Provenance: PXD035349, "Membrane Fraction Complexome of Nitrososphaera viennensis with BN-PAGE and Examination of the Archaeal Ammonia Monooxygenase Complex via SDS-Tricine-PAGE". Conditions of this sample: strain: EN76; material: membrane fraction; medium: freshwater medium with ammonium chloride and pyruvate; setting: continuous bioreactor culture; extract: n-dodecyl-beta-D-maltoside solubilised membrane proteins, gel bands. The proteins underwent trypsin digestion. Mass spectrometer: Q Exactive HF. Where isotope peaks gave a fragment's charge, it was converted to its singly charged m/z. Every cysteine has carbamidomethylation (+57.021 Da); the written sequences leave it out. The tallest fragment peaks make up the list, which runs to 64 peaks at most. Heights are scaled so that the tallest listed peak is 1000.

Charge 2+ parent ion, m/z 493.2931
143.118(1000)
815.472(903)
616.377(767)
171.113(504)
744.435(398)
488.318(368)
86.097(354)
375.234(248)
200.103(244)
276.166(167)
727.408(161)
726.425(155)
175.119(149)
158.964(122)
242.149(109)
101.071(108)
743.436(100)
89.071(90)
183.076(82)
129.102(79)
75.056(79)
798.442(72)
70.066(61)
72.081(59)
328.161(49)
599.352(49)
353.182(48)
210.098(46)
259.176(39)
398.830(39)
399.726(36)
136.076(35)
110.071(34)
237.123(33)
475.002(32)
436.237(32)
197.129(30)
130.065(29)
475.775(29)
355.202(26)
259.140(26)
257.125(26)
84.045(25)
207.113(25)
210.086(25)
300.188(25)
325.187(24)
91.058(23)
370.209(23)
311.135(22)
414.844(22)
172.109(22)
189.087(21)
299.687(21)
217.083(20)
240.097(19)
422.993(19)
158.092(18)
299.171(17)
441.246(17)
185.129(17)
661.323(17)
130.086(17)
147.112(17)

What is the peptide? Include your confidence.
GIAQQLVTR (prob. 99%)

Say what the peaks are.
72.081 (V immonium), 84.045 (Q-NH3 immonium), 86.097 (L/I immonium), 101.071 (Q immonium), 143.118 (a(2)), 158.092 (y(1)-NH3), 171.113 (b(2)), 172.109 (int(AQ-CO)), 175.119 (y(1)), 185.129 (int(IA)), 200.103 (int(AQ)), 242.149 (b(3)), 257.125 (int(QQ)), 259.140 (y(2)-NH3), 276.166 (y(2)), 299.687 (y(5)-H2O++), 328.161 (int(AQQ)), 353.182 (b(4)-NH3), 370.209 (b(4)), 375.234 (y(3)), 399.726 (y(7)-NH3++), 441.246 (int(IAQQ)), 488.318 (y(4)), 599.352 (y(5)-NH3), 616.377 (y(5)), 726.425 (y(6)-H2O), 727.408 (y(6)-NH3), 744.435 (y(6)), 798.442 (y(7)-NH3), 815.472 (y(7))

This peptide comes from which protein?
NADH-quinone oxidoreductase subunit C (nuoC, A0A060HQG4), residues 74 to 82.

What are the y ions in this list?
y1, y2, y3, y4, y5, y6 and y7.

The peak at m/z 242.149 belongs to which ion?
m/z 242.149 is b(3): the first 3 residues (GIA), charge 1+.

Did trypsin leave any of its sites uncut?
There are none.